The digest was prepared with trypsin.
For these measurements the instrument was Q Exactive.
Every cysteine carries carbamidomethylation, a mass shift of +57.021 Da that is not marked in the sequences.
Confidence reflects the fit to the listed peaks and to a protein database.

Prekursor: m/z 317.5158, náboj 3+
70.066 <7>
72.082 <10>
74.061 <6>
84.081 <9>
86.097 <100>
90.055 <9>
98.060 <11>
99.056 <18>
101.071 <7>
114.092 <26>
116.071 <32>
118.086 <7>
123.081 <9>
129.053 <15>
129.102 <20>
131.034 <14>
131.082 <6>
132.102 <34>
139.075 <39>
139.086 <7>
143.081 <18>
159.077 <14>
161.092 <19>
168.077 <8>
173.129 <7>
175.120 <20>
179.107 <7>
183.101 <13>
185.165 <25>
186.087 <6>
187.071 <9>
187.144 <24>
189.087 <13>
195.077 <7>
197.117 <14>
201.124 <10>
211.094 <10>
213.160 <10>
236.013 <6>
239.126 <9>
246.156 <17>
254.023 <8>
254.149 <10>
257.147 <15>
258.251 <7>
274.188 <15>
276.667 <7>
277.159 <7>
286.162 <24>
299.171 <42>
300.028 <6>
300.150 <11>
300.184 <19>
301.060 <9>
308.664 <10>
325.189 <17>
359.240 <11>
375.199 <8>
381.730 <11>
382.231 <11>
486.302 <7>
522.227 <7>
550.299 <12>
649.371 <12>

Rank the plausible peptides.
STIVKQM(ox)K (0.95)

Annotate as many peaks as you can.
y1++ 74.061, y4 550.299, y5 649.371, y5++ 325.189, y6++ 381.730, b2 189.087, y1-H2O 129.102, y4-CH4SO 486.302, a2 161.092, imm. V 72.082, imm. K-NH3 84.081, imm. L/I 86.097, imm. Q 101.071

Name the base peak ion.
The annotation at m/z 86.097 is imm. L/I, which stands for the immonium ion of leucine or isoleucine.